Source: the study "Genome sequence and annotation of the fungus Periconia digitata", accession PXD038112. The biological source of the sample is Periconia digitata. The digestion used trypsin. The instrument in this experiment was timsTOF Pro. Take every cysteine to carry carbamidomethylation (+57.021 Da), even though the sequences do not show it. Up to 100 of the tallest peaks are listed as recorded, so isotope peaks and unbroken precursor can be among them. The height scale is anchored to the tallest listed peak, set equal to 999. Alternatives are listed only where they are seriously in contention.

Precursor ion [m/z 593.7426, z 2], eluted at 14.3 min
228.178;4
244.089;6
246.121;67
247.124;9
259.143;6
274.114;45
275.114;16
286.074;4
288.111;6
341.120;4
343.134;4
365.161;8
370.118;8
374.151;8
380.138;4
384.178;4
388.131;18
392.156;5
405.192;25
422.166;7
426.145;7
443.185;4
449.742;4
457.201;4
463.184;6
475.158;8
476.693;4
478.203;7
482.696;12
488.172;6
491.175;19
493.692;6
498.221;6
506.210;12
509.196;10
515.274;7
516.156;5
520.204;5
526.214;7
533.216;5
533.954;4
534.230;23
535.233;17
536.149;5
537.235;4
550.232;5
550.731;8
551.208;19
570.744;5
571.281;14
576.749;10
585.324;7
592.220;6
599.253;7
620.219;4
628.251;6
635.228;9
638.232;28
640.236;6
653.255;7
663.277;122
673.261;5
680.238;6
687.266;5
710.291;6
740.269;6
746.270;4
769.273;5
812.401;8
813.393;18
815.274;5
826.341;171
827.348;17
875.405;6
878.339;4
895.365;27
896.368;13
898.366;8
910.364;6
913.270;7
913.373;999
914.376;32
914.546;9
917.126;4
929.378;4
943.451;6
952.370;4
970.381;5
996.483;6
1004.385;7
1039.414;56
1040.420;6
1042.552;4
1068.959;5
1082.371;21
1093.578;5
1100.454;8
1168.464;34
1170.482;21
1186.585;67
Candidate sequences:
1. SWSYEEEEK	secure, 99%
Elemental formula: C52H71N11O21
Calculated mass: 1185.4826 Da
Explained intensity: 70%
Backbone bonds with an ion: 6 of 8
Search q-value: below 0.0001
From protein: PABS domain-containing protein (PDIGIT_LOCUS5701, A0A9W4XIA6)
Position in protein: 310-318
Taxon: Periconia digitata
Observed mass: 1185.471 Da
Order not shown by the fragments: E7-K9
Annotation:
m/z 405.192: y3+
m/z 534.230: y4+
m/z 663.277: y5+
m/z 826.341: y6+
m/z 913.373: y7+
m/z 550.232: y8++
m/z 274.114: b2+
m/z 653.255: b5+
m/z 895.365: y7-H2O+
m/z 343.134: b3-H2O+
m/z 506.210: b4-H2O+
m/z 635.228: b5-H2O+
m/z 246.121: a2+
m/z 370.118: internal EEE-H2O
m/z 380.138: internal SYE
m/z 388.131: internal EEE
m/z 247.124: a2+ isotope
m/z 535.233: y4+ isotope
m/z 827.348: y6+ isotope
m/z 896.368: y7-H2O+ isotope
m/z 914.376: y7+ isotope